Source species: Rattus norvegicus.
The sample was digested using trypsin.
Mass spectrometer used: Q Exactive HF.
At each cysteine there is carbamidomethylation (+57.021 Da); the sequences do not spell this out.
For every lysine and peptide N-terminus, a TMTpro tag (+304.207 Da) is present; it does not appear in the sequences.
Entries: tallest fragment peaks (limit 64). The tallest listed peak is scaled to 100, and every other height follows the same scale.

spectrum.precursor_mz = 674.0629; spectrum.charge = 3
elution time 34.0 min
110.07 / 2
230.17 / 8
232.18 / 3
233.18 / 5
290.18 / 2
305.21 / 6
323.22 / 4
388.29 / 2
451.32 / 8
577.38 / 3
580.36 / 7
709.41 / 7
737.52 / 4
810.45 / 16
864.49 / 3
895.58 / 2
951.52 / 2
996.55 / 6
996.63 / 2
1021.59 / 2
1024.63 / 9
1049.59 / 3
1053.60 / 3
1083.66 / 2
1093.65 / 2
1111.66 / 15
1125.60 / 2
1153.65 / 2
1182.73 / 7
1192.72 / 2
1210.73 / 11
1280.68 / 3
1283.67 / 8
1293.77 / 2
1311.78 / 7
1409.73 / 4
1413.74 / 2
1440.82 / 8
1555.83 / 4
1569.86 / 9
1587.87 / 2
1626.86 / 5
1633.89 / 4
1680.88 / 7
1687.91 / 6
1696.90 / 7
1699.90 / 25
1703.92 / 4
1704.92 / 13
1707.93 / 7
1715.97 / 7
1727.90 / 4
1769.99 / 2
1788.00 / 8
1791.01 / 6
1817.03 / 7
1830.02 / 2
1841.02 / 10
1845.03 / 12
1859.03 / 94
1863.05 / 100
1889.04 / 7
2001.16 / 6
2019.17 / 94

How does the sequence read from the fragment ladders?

The precursor sits at m/z 674.0629 with charge 3+, so the neutral mass is 2019.167 Da.

y ladder (C-terminus first), start = water + proton (19.018):
y1 451.32: +432.30 = K(+304.21)
y2 580.36: +129.04 = E
y3 709.41: +129.05 = E
y4 810.45: +101.04 = T
y6 996.55: +186.10 = a gap that fits S + V (order open)
y7 1125.60: +129.05 = E
y9 1283.67: +158.07 = a gap that fits A + S, or G + T (order open)
The last y ion falls 736.50 short of MH+, which corresponds to K(+304.21) with the terminal +304.21

For the b series, read from the N-terminus and start from a proton (1.007):
b1 737.52: +736.51 = K(+304.21) with the terminal +304.21
b3 895.58: +158.06 = a gap that fits A + S, or G + T (order open)
b4 1024.63: +129.05 = E
b5 1111.66: +87.03 = S
b6 1210.73: +99.07 = V
b7 1311.78: +101.05 = T
b8 1440.82: +129.04 = E
b9 1569.86: +129.04 = E
Step from the last b ion to MH+ less water: 432.30 = K(+304.21)

That gives K[158.06 Da]ESVTEEK; these steps do not settle the rest.

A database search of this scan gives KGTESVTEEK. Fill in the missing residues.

Gap 158.06 -> GT (158.069)
The whole peptide comes to 2019.167 Da, against 2019.167 measured.

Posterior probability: 99%
Assigned peaks: tag ion (305.21); y1 (451.32); y2 (580.36); y3 (709.41); b1 (737.52); y4 (810.45); b3 (895.58); y6 (996.55); a4 (996.63); b4 (1024.63); a5 (1083.66); b5-H2O (1093.65); b5 (1111.66); y7 (1125.60); a6 (1182.73); b6-H2O (1192.72); b6 (1210.73); y9 (1283.67); b7-H2O (1293.77); b7 (1311.78); b8 (1440.82); b9 (1569.86)